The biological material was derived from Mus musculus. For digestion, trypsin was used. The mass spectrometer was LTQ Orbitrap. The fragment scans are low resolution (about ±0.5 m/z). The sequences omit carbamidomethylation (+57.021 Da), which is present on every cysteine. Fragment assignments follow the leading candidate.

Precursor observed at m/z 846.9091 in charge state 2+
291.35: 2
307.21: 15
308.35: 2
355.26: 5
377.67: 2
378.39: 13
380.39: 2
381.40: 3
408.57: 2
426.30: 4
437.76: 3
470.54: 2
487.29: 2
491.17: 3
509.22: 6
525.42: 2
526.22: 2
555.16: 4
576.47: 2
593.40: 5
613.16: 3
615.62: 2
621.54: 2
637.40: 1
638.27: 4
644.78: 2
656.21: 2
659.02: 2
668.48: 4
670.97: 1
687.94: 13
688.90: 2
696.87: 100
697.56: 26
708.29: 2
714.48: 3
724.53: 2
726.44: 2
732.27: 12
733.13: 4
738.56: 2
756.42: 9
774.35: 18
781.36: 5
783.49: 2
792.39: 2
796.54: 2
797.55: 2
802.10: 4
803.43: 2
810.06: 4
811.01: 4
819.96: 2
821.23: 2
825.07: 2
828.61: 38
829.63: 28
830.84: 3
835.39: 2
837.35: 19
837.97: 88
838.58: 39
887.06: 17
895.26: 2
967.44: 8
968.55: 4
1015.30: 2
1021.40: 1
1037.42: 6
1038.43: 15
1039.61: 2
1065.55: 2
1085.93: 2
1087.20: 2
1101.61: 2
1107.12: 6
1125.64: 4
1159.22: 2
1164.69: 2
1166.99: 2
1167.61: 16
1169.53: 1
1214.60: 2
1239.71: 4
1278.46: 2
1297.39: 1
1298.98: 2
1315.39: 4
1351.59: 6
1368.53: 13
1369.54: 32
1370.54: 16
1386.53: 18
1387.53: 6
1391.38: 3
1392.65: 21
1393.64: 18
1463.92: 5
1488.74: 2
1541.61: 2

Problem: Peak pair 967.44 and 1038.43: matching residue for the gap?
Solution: A residue mass of 71.04, that of alanine (A), matches the observed gap of 70.99.

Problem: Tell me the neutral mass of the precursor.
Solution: 1691.804 Da, calculated as (m/z − 1.00728) × 2.

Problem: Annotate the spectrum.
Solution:
m/z 696.87: y15^2+
m/z 837.97: p-H2O^2+
m/z 1369.54: b15-NH3
m/z 1392.65: y15
m/z 837.35: b9-H2O
m/z 1393.64: y15 isotope
m/z 1386.53: b15
m/z 1167.61: y12
m/z 1370.54: b15-NH3 isotope
m/z 1038.43: y11
m/z 307.21: y3
m/z 378.39: y4
m/z 1368.53: b15-H2O
m/z 687.94: y15-H2O^2+
m/z 732.27: y16^2+
m/z 967.44: y10
m/z 1387.53: b15 isotope
m/z 509.22: b6-NH3
m/z 593.40: y6
m/z 781.36: y8
m/z 638.27: b7-NH3
m/z 1315.39: b14
m/z 968.55: y10 isotope
m/z 708.29: b8-H2O
m/z 526.22: b6
m/z 895.26: b10-NH3
m/z 1039.61: y11 isotope

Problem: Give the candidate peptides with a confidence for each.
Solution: QTAPGAEAEGSTSQAPGK[+6.0201]
How sure: secure
Lower-ranked matches: none close